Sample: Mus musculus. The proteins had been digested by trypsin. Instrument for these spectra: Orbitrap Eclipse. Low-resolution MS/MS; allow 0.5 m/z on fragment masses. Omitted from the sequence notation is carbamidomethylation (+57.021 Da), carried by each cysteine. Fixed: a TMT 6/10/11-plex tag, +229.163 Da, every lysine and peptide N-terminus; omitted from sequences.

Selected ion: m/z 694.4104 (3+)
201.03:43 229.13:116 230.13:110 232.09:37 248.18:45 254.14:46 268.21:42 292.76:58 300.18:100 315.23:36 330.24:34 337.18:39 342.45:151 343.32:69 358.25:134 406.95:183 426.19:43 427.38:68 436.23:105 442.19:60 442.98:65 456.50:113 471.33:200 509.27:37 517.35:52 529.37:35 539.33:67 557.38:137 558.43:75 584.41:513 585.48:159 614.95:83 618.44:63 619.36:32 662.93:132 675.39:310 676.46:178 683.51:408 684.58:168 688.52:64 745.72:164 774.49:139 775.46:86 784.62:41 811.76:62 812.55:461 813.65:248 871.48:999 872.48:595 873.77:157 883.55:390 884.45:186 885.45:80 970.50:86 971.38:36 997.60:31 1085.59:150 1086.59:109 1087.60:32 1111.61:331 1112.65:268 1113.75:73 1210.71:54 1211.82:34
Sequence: QLLVEAIDVPVGTATLGR
Confidence in the match: 99%
Formula: C90[13C]4H162N23[15N]O28
Precursor error: -0.1 ppm
Intensity explained: 76%
Cleavages seen: 14 of 17
Species: Mus musculus
Precursor neutral mass: 2080.209 Da
Order taken from the database: A14-L16, G17-R18
Peak labels: y(2) at 232.09 | y(5) at 517.35 | y(6) at 618.44 | y(7) at 675.39 | y(8) at 774.49 | y(9) at 871.48 | y(9)^2 at 436.23 | y(10) at 970.50 | y(11) at 1085.59 | b(1) at 358.25 | b(2) at 471.33 | b(3) at 584.41 | b(4) at 683.51 | b(4)^2 at 342.45 | b(5) at 812.55 | b(5)^2 at 406.95 | b(6) at 883.55 | b(8) at 1111.61 | b(9) at 1210.71 | y(9)-H2O^2 at 427.38 | a(1) at 330.24 | b(3) 13C at 585.48 | y(6) 13C at 619.36 | y(7) 13C at 676.46 | b(4) 13C at 684.58 | y(8) 13C at 775.46 | b(5) 13C at 813.65 | y(9) 13C at 872.48 | b(6) 13C at 884.45 | y(10) 13C at 971.38 | y(11) 13C at 1086.59 | b(8) 13C at 1112.65 | b(9) 13C at 1211.82